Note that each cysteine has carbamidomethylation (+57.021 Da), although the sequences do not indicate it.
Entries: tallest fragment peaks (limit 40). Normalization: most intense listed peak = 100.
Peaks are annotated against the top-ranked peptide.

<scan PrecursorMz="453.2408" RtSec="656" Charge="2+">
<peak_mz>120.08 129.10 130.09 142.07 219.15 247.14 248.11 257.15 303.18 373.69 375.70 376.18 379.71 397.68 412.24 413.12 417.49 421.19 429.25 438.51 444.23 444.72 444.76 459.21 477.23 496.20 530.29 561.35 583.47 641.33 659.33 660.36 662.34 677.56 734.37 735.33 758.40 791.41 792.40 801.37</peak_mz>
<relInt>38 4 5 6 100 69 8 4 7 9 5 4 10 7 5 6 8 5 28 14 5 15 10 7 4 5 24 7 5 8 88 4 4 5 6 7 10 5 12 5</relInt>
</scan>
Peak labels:
ion	m/z
F immonium	120.08
y1-NH3	130.09
a2	219.15
b2	247.14
b3	376.18
y7^2+	379.71
y4	429.25
prec-H2O^2+	444.23
prec-NH3^2+	444.72
b4	477.23
y5	530.29
y6-H2O	641.33
y6	659.33
y7	758.40
Call: FVETPGQK (high, 95%)
Modifications: none
Elemental formula: C41H64N10O13
Error: +1.8 ppm
Bond coverage: 4 of 7
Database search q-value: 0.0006
Protein: Lupus La protein (SSB, P05455)
Species: Homo sapiens
Precursor neutral mass: 904.467 Da

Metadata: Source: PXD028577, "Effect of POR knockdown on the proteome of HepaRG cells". Sample: Homo sapiens. Protein cleavage by trypsin. MS/MS acquired on 6550 iFunnel Q-TOF LC/MS.